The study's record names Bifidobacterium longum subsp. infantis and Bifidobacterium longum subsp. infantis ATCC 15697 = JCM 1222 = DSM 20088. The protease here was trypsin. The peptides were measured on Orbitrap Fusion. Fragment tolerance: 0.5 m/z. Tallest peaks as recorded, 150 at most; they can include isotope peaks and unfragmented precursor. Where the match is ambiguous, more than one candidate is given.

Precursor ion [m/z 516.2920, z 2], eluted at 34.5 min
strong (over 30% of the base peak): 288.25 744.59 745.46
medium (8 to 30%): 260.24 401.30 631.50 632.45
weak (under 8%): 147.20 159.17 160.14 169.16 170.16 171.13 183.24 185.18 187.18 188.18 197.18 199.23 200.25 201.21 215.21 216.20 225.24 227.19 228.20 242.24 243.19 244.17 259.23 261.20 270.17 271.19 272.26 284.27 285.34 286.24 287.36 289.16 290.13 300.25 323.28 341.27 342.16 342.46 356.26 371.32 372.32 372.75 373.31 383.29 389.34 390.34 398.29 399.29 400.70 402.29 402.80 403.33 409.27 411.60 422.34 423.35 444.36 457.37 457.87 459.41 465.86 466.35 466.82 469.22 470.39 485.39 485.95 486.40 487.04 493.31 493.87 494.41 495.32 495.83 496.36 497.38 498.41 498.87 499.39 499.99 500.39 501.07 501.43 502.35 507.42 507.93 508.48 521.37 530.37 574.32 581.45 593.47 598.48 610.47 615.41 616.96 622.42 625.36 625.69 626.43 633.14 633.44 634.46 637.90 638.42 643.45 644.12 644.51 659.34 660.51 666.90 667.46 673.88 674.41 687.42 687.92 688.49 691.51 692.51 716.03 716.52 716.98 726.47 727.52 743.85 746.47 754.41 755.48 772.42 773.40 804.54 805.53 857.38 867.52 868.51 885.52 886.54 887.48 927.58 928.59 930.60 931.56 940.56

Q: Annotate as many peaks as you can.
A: [(744.59, "y6"), (288.25, "b2"), (745.46, "y6 iso1"), (631.50, "y5"), (260.24, "y2 or a2"), (401.30, "b3"), (632.45, "y5 iso1"), (507.42, "prec-H2O^2"), (500.39, "y4-H2O"), (402.29, "b3 iso1"), (389.34, "y3"), (243.19, "y2-NH3"), (390.34, "y3 iso1")]

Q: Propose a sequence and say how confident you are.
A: TWLLEELK (confidence 99%)

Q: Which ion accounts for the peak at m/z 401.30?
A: The identity of the m/z 401.30 peak is b3: the first 3 residues (TWL), charge 1+.

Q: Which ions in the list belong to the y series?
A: y3, y5 and y6.

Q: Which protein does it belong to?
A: Glucose-6-phosphate isomerase (pgi, B7GN32, Bifidobacterium longum), residues 231 to 238.